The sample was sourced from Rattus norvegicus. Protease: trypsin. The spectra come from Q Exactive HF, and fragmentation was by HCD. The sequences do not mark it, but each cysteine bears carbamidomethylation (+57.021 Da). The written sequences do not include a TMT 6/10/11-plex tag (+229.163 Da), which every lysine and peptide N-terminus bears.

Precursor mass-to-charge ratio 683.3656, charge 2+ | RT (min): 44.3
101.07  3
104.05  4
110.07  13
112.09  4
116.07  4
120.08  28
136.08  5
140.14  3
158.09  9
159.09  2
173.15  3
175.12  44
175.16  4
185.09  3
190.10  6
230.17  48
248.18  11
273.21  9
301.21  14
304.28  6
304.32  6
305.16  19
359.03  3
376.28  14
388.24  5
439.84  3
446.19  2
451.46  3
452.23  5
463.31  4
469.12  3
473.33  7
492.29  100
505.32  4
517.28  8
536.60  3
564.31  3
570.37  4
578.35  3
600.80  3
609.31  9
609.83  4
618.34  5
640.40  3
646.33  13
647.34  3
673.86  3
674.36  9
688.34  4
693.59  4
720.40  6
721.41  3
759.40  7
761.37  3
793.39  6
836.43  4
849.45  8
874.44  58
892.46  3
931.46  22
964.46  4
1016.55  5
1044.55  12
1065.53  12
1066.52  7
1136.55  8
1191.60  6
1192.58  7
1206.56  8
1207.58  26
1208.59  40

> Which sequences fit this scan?
ASEELDGLFR (firm)

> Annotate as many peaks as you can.
492.29 y4, 874.44 b6, 230.17 intact tag, 175.12 y1, 120.08 imm(F), 931.46 b7, 305.16 y2-NH3, 301.21 b1, 646.33 b4, 1065.53 y9, 1044.55 b8, 273.21 a1, 674.36 precursor-H2O++, 158.09 y1-NH3, 517.28 b3, 849.45 y7, 759.40 b5, 1191.60 b9, 720.40 y6, 1016.55 a8, 388.24 b2, 112.09 imm(R-NH3)

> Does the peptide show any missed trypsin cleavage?
It has none.

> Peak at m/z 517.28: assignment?
It is b3 at m/z 517.28: the first 3 residues (ASE), charge 1+.

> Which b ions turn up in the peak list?
b1, b2, b3, b4, b5, b6, b7, b8 and b9.

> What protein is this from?
Myocyte-specific enhancer factor 2D (Mef2d, O89038), residues 120 to 129.